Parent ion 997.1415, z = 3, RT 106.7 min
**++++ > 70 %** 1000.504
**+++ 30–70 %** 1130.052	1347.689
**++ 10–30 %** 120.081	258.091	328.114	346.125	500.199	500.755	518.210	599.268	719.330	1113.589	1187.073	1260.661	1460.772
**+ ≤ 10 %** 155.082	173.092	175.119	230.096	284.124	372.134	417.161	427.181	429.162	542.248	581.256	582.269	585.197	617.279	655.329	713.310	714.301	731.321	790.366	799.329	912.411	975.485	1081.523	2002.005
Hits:
#1 ATEN[+0.9840]TVNPC[+57.0215]PDDTLISFLPLAHMFER [99%]
Calculated mass: 2988.3997 Da
Error: +1.0 ppm
Cleavages seen: 16 of 25
Protein: Long-chain-fatty-acid--CoA ligase 1 (ACSL1, P33121)
Position in protein: 303-328
Species: Homo sapiens
Measured neutral mass: 2988.403 Da
Order not fixed by the main ion series: A1-T2, E3-N4, P10-L14, P19-L20, M23-E25
Identified fragments:
175.119,y1
582.269,y4
719.330,y5
790.366,y6
1000.504,y8
500.755,y8^2+
1113.589,y9
1260.661,y10
1347.689,y11
1460.772,y12
2002.005,y17
1081.523,y18^2+
1130.052,y19^2+
1187.073,y20^2+
173.092,b2
417.161,b4
518.210,b5
617.279,b6
731.321,b7
155.082,b2-H2O
284.124,b3-H2O
500.199,b5-H2O
599.268,b6-H2O
713.310,b7-H2O
714.301,b7-NH3
230.096,PC[+57.0215]-CO internal
258.091,PC[+57.0215] internal
328.114,PDD internal
346.125,TEN[+0.9840] internal
372.134,NPC[+57.0215] internal
429.162,PDDT internal
542.248,PDDTL internal
585.197,PC[+57.0215]PDD internal
655.329,PDDTLI internal
120.081,F immonium

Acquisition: The origin of the sample is Homo sapiens. The sample: material: kidney tissue; method: LC-MS/MS, Q Exactive HF. Digestion was done with trypsin. For these spectra the fragmentation method was HCD.